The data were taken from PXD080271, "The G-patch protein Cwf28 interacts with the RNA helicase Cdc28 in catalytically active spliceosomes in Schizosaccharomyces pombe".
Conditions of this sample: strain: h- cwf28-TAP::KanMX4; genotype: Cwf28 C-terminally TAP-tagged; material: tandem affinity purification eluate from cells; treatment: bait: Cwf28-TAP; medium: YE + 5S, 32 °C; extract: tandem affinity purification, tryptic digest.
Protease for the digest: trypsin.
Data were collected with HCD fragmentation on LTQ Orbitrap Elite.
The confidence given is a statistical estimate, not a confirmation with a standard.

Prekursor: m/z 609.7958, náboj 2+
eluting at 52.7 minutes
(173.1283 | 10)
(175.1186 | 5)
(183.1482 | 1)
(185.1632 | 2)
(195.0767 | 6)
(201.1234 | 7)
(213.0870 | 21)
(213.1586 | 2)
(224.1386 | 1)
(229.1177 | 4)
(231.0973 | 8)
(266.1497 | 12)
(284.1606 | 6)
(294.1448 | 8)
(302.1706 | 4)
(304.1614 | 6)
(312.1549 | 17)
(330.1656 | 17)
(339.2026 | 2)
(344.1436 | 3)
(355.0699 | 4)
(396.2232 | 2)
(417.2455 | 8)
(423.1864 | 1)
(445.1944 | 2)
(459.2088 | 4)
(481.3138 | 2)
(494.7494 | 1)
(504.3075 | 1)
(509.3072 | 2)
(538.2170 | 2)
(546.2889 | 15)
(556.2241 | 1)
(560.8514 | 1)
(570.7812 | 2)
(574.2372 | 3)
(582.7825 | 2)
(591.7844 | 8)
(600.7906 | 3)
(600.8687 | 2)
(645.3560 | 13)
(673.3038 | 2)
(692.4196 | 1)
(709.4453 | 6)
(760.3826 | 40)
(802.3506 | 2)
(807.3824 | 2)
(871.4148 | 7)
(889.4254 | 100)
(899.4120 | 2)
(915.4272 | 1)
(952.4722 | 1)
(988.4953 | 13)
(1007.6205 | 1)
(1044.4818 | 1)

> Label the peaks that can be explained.
173.1283 int TV-28
175.1186 y1
201.1234 int TV
213.0870 b2-18
229.1177 int VE
231.0973 b2
302.1706 a3
304.1614 y2
312.1549 b3-18
330.1656 b3
344.1436 int VED
417.2455 y3
445.1944 int TVED
459.2088 b4
494.7494 y8^2
546.2889 y4
556.2241 b5-18
574.2372 b5
600.7906 prec-18^2
645.3560 y5
673.3038 b6
760.3826 y6
802.3506 b7
871.4148 y7-18
889.4254 y7
915.4272 b8
988.4953 y8
1044.4818 b9

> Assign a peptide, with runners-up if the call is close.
{"(ac)-STVEDVEIER": "near certain, 99%"}

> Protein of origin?
Isoform B of U2 snRNP component prp10 (prp10, Q10178-2), residues 2 to 11; it is shared, with other genes numbering 1.

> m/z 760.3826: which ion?
m/z 760.3826 represents y6, namely the last 6 residues (DVEIER), charge 1+.

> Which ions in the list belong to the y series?
y1, y2, y3, y4, y5, y6, y7 and y8.

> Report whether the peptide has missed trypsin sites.
None.